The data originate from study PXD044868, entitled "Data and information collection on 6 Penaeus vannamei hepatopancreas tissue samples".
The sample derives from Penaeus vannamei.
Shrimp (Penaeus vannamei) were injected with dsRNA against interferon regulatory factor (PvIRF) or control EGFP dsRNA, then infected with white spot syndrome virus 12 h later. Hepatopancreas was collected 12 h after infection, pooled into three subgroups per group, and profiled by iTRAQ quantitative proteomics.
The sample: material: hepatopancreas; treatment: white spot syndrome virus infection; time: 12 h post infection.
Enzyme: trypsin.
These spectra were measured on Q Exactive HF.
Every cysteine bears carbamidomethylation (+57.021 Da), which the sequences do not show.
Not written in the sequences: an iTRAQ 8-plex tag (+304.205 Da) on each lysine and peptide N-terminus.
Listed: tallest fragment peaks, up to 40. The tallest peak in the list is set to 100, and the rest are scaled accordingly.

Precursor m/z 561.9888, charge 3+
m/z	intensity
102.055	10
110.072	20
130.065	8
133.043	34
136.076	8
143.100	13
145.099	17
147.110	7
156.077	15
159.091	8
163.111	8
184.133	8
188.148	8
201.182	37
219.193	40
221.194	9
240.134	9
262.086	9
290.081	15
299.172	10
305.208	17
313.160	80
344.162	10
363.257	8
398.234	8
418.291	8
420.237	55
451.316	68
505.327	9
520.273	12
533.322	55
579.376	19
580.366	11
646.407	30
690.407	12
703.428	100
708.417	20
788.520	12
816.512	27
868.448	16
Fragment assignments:
y1 +K 451.316
y2 +Q 579.376
y3 +E 708.417
y4 +C 868.448
b1 +D 420.237
b2 +L 533.322
b3 +L 646.407
b4 +G 703.428
b5 +L 816.512
y3-H2O 690.407
a2 505.327
a5 788.520
internal CE-CO 262.086
internal CE 290.081
E immonium 102.055
C(cam) immonium 133.043
Putative IDs:
1. DLLGLCEQK (prob. 99%)
Mods: only the fixed ones; Elemental formula: C59[13C]14H126N18[15N]2O22S; Theoretical neutral mass: 1682.9487 Da; Share of listed intensity explained: 57%; Source protein: Exportin-1 (C7M84_011925, A0A423T056); Position in protein: 486-494; Taxon: Penaeus vannamei; Measured neutral mass: 1682.945 Da; Residues whose order the peaks leave open: none